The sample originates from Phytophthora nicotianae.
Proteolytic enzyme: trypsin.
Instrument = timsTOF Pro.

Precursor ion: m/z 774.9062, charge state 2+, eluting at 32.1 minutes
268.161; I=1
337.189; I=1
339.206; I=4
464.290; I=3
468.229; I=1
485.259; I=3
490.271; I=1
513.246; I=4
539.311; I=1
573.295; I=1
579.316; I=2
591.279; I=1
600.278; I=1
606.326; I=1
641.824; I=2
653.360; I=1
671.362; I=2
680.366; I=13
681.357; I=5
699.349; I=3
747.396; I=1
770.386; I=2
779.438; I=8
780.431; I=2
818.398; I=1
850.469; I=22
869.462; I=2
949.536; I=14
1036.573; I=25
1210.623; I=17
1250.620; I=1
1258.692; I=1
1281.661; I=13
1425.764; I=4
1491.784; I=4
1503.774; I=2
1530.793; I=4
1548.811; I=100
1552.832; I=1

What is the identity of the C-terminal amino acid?
The residue is lysine (K).

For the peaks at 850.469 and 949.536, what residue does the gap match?
Observed 99.067, residue mass 99.068, matched to valine (V).

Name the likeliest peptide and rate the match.
1. GPIAC[Propionamide]SVAVTDGFLK - 0.90

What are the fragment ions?
268.161 = b3 | 339.206 = b4 | 464.290 = y4 | 485.259 = a5 | 513.246 = b5 | 579.316 = y5 | 600.278 = b6 | 671.362 = a7 | 680.366 = y6 | 699.349 = b7 | 770.386 = b8 | 779.438 = y7 | 850.469 = y8 | 869.462 = b9 | 949.536 = y9 | 1036.573 = y10 | 1210.623 = y11 | 1281.661 = y12 | 1491.784 = y14 | 1548.811 = precursor